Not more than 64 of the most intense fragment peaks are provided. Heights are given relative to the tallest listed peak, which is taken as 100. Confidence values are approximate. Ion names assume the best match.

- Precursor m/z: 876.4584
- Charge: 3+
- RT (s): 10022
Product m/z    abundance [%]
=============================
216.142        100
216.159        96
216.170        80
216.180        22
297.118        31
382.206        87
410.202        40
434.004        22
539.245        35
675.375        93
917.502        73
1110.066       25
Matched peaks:
675.375: y6
917.502: y8
297.118: b3
410.202: b4
539.245: b5
382.206: a4
Suggested sequence: [-17.0265]-QNAIELLDLFDNEIVLEPSSTKR (60%)
Measured neutral mass: 2626.353 Da

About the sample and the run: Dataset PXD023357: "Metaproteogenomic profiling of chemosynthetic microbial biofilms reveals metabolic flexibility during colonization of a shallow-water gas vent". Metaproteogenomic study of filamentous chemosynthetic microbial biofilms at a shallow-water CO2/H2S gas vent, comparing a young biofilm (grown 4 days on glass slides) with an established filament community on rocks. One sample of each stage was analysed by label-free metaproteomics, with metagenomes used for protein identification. Sample conditions: organism: microbial mat metagenome (Epsilon- and Gammaproteobacteria); material: filamentous microbial biofilm; setting: shallow-water marine gas vent, about 3 m depth; extract: total protein, Laemmli buffer and urea, in-gel trypsin digest; method: label-free nanoLC-MS/MS, C18, Q Exactive HF, data-dependent acquisition. Proteins were digested with trypsin.